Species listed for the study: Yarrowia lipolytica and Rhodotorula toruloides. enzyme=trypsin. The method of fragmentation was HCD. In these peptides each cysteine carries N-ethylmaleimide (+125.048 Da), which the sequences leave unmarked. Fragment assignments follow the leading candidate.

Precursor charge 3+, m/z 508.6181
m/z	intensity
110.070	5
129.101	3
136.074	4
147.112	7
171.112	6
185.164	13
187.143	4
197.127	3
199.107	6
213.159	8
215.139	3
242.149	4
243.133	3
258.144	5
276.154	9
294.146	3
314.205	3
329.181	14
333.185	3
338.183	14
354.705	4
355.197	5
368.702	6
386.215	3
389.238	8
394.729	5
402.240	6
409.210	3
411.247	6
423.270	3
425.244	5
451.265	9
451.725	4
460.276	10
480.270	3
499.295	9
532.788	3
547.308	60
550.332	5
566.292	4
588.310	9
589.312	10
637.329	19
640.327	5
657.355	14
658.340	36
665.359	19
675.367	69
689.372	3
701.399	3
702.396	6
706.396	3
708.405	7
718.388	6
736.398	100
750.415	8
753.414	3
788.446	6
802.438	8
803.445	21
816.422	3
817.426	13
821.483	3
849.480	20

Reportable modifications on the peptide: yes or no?
The answer is no.

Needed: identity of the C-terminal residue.
Lysine, K.

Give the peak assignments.
b7 at 736.398; y6 at 675.367; y5 at 547.308; y6-NH3 at 658.340; b8 at 849.480; b6 at 665.359; y6-H2O(2+) at 329.181; b3 at 338.183; y6-H2O at 657.355; int. IV-CO at 185.164; y4 at 460.276; b4 at 451.265; y2 at 276.154; int. IV at 213.159; y3 at 389.238; y1 at 147.112; a7 at 708.405; y7 at 788.446; b7(2+) at 368.702; b7-H2O at 718.388; imm. H at 110.070; b8(2+) at 425.244; b5 at 550.332; y2-H2O at 258.144; y7(2+) at 394.729; int. LQ at 242.149; b13(2+) at 689.372; y7-NH3(2+) at 386.215; int. LE-CO at 215.139; int. LE at 243.133; b9-H2O(2+) at 480.270; a8 at 821.483; b10(2+) at 532.788; a4 at 423.270; y1-H2O at 129.101; b6(2+) at 333.185

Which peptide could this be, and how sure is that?
VTHIVDALQSALEK [high, 99%]

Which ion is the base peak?
That's b7 at m/z 736.398, in other words the first 7 residues (VTHIVDA), charge 1+.

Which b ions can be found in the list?
b3, b4, b5, b6, b7, b8, b10 and b13.

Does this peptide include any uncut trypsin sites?
Missed sites: 0.

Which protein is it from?
eIF-2-alpha kinase activator GCN1 (FGENESH: predicted gene_2.539, A0A0K3C738, Rhodotorula toruloides), residues 2126 to 2139.